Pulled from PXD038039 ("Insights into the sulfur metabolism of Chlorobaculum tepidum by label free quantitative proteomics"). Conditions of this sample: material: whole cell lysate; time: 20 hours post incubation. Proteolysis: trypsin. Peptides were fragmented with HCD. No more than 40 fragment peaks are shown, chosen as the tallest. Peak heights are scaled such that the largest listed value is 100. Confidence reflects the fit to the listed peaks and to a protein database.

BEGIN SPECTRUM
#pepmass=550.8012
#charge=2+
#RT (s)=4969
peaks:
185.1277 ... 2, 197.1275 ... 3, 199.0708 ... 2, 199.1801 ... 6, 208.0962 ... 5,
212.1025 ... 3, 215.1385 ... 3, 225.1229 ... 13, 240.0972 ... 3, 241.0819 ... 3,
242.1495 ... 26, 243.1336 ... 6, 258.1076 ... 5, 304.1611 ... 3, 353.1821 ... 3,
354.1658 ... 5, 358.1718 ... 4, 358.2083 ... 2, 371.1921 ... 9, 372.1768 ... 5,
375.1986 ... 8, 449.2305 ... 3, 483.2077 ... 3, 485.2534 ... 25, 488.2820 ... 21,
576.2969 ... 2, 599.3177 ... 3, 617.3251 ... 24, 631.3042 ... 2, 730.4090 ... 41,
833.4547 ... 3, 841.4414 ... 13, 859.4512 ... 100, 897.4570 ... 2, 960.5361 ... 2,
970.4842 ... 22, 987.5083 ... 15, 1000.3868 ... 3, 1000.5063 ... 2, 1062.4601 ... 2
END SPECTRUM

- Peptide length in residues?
  Number of residues: 9.

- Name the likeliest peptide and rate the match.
  IQELEIAER, firm

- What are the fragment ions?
  y2 = 304.1611, y3 = 375.1986, y4 = 488.2820, y5 = 617.3251, y6 = 730.4090, y7 = 859.4512, y8 = 987.5083, b2 = 242.1495, b3 = 371.1921, y3-NH3 = 358.1718, y5-H2O = 599.3177, y7-H2O = 841.4414, y8-NH3 = 970.4842, y8-H2O^2 = 485.2534, b2-NH3 = 225.1229, b3-H2O = 353.1821, b3-NH3 = 354.1658, IA internal = 185.1277, EL-CO internal = 215.1385, QE-H2O internal = 240.0972, EL internal = 243.1336, QE internal = 258.1076, ELE internal = 372.1768

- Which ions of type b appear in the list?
  b2 and b3.

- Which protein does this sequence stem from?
  Endonuclease MutS2 (mutS2, Q8KFJ2), residues 239 to 247.